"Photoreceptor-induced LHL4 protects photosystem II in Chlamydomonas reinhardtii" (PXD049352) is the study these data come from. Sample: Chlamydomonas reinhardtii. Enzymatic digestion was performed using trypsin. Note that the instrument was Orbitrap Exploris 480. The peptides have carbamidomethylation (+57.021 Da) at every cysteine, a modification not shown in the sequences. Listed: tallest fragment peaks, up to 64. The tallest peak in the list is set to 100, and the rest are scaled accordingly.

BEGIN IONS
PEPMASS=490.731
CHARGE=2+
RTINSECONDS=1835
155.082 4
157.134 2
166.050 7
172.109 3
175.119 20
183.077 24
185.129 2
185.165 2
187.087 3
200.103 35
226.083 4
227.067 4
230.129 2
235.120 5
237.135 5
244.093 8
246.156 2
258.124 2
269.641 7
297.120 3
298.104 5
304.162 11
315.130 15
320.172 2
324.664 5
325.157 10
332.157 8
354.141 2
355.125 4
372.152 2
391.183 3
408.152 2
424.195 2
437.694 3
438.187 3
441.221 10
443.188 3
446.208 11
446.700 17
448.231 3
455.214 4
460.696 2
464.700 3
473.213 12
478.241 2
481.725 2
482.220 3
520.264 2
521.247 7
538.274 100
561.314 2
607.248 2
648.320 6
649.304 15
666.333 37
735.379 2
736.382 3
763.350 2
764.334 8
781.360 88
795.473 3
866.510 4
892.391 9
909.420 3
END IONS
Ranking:
- AQDQPHER: 99%
Formula: C39H61N15O15; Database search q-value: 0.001; From protein: Photosystem II D2 protein (psbD, P06007); Location: 331-338; Species: Chlamydomonas reinhardtii; Precursor neutral mass: 979.447 Da
Interpreted peaks: 538.274 (y4); 781.360 (y6); 666.333 (y5); 200.103 (b2); 183.077 (b2-NH3); 175.119 (y1); 446.700 (y7-NH3(2+)); 649.304 (y5-NH3); 315.130 (b3); 446.208 (y7-H2O(2+)); 304.162 (y2); 441.221 (y3); 325.157 (y5-NH3(2+)); 892.391 (y7-NH3); 244.093 (internal QD); 764.334 (y6-NH3); 521.247 (y4-NH3); 269.641 (y4(2+)); 648.320 (y5-H2O); 324.664 (y5-H2O(2+)); 298.104 (b3-NH3); 235.120 (internal PH); 455.214 (y7(2+)); 909.420 (y7); 391.183 (y6(2+)); 172.109 (a2); 482.220 (precursor-NH3(2+)); 297.120 (b3-H2O); 443.188 (b4); 424.195 (y3-NH3); 763.350 (y6-H2O); 481.725 (precursor-H2O(2+)); 372.152 (internal QDQ); 520.264 (y4-H2O)